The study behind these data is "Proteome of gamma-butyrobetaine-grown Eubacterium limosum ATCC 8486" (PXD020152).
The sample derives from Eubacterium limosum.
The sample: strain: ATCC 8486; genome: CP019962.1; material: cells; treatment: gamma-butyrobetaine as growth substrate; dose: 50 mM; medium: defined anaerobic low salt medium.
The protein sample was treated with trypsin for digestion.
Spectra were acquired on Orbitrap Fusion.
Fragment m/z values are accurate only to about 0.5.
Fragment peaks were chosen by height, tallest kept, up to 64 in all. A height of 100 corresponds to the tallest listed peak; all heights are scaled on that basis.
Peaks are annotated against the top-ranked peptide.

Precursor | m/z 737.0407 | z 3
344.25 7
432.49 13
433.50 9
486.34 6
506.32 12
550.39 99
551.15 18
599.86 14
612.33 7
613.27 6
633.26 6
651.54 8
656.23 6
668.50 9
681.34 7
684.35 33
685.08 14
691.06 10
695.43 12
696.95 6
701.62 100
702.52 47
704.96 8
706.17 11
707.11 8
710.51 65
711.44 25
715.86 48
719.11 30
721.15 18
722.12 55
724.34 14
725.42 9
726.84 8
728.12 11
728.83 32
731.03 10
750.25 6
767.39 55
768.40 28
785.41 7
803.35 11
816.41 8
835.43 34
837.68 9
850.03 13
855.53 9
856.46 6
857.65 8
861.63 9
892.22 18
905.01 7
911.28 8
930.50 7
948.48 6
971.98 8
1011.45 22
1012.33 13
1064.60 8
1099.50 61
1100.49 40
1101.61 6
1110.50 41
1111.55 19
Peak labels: 612.33 [y6+]; 711.44 [y7+]; 768.40 [y8+]; 855.53 [y9+]; 1099.50 [y11+]; 550.39 [y11++]; 599.86 [y12++]; 722.12 [y14++]; 857.65 [y17++]; 971.98 [y19++]; 767.39 [b7+]; 1011.45 [b9+]; 506.32 [b9++]; 1110.50 [b10+]; 731.03 [p-H2O+++]; 856.46 [y9+ isotope]; 1012.33 [b9+ isotope]; 1100.49 [y11+ isotope]; 1111.55 [b10+ isotope]
Ranked matches:
* HEQTDGVPFVPFSGVHAGSLK (confidence 0.99)
Elemental formula: C100H149N27O30 | Mass error: +1.8 ppm | Backbone bonds with an ion: 9 of 20 | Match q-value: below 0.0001 | From protein: Uroporphyrinogen decarboxylase (B2M23_08135, A0AAC9QTG9) | Residues: 12-32 | Protein's organism: Eubacterium limosum